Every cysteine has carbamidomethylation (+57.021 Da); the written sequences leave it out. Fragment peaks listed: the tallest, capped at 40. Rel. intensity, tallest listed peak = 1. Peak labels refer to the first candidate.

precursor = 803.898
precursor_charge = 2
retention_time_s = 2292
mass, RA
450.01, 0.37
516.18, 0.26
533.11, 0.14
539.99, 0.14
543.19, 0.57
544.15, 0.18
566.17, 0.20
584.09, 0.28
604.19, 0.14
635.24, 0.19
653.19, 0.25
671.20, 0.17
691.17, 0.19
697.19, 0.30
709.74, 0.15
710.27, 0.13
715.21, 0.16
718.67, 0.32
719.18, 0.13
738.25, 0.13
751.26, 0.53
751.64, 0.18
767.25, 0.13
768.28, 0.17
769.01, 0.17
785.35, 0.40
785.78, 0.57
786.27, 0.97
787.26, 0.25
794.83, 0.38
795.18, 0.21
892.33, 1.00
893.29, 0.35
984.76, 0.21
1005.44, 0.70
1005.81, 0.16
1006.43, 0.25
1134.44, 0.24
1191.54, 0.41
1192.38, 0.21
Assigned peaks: y5-NH3 at 516.18, y5 at 533.11, b7-H2O at 584.09, y6 at 604.19, y7 at 691.17, b8 at 715.21, y15++ at 718.67, precursor-H2O++ at 794.83, y9 at 892.33, y9 iso1 at 893.29, y10 at 1005.44, y11 at 1134.44, y12 at 1191.54, y12 iso1 at 1192.38
Possible sequences:
* IGSGTGEISNSASDLAK: 0.99
Measured neutral mass: 1605.781 Da; Residues the ladder does not order: I1-G2, S3-T5, S9-N10, S13-K17

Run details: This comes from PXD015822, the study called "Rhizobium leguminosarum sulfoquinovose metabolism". Source species: Rhizobium cf. leguminosarum. Sample details: material: whole cell lysate; treatment: sulfoquinovose. The digesting enzyme was trypsin. MS2 spectra: CID, acquired on LTQ Orbitrap Elite. Fragment m/z values are accurate only to about 0.5.